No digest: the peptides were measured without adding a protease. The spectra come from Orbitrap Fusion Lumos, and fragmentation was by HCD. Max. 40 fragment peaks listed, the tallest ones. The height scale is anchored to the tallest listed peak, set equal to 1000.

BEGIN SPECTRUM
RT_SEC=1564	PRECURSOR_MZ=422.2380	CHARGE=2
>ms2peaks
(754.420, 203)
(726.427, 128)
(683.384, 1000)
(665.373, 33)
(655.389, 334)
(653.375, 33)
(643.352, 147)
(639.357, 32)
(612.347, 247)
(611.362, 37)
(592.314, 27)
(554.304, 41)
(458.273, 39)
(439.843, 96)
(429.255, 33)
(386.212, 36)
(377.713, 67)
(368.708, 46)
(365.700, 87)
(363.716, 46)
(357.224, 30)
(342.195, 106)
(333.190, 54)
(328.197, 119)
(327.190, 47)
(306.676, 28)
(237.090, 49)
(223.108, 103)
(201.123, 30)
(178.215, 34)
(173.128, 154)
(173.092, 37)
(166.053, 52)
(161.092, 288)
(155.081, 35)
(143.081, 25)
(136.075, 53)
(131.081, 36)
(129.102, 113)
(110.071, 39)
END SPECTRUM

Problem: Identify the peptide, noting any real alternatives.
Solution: TVRTPGAAA
Probability: 99%

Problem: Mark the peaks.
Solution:
ion	m/z
y2-H2O	143.081
internal PG	155.081
y2	161.092
a2	173.128
b2	201.123
b6++	306.676
b7-H2O++	333.190
b7++	342.195
b3	357.224
b8-H2O++	368.708
b8++	377.713
b4	458.273
b6	612.347
y7	643.352
a7	655.389
b7-H2O	665.373
b7	683.384
a8	726.427
b8	754.420

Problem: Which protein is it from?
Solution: Alpha-1B-glycoprotein (A1BG, P04217), residues 445 to 453.